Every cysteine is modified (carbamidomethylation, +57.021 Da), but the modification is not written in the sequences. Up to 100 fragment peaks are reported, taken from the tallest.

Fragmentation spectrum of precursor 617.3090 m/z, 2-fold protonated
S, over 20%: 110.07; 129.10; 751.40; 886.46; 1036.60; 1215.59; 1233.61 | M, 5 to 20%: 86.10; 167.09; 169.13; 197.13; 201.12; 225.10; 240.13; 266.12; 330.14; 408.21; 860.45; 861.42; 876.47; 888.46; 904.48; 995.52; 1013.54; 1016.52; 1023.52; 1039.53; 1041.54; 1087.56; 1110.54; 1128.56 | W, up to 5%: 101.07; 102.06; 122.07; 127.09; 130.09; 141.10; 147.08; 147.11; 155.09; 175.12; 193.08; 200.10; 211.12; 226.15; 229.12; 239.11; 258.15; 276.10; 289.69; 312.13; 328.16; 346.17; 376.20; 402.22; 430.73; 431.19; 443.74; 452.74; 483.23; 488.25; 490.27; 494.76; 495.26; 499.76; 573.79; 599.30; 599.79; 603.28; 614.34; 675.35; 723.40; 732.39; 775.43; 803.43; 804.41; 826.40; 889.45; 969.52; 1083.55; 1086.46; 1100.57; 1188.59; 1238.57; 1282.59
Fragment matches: {"147.08": "y1", "346.17": "y3", "483.23": "y4", "614.34": "b6", "751.40": "b7", "376.20": "b7++", "888.46": "b8", "1016.52": "b9", "1087.56": "b10", "200.10": "y2-H2O", "328.16": "y3-H2O", "499.76": "b9-H2O++", "723.40": "a7", "599.30": "PVHHQ internal", "101.07": "immonium Q", "110.07": "immonium H"}
Proposed peptide: RFGGPVHHQAQ
Estimated probability: 0.25

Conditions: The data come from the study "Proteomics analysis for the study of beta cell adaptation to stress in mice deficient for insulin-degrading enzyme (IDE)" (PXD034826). Origin (species): Mus musculus. Experimental condition: strain: NOD; material: pancreatic islets. Cleavage enzyme: trypsin. MS/MS acquired on timsTOF. Where isotope peaks gave a fragment's charge, it was converted to its singly charged m/z.